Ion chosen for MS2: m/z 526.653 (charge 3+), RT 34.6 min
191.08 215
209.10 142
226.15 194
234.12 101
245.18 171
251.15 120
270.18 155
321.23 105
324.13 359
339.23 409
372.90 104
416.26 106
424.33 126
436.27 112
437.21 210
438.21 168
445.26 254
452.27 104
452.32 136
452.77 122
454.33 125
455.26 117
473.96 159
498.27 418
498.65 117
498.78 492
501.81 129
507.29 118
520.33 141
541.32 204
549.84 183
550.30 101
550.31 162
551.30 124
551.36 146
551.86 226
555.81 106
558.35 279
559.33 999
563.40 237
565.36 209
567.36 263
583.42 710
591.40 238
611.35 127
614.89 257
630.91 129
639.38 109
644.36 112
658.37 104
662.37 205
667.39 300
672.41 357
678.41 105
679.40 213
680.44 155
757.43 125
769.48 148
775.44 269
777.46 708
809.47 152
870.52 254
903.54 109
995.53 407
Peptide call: SMVKLIHADPKLLL (very high)
Modifications: none
Chemical formula: C73H128N18O18S
Theoretical neutral mass: 1576.9375 Da
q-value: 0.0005
Protein: Neurofibromin (Nf1, Q04690)
Residues: 495-508
Protein's organism: Mus musculus
Measured neutral mass: 1576.937 Da
Stretches of unproven order: S1-M2, K4-L5, A8-D9, P10-L12
Ions assigned:
  191.08 a2
  245.18 y2
  324.13 HAD internal
  437.21 IHAD internal
  445.26 y8-17^2
  452.32 PKLL internal
  454.33 VKLI internal
  498.27 b9^2
  501.81 y9-17^2
  541.32 b5-18
  558.35 y10-17^2
  559.33 b5
  583.42 y5
  630.91 y11^2
  658.37 b12-18^2
  667.39 b12^2
  672.41 b6
  680.44 y12^2
  769.48 y7
  809.47 b7
  995.53 b9

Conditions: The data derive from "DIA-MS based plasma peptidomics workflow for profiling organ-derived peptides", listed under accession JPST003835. The sample was taken from Mus musculus. Recorded for this sample: material: cerebellum; extract: endogenous peptide extract. Peptides analyzed as is, no protease digest. The instrument was timsTOF HT.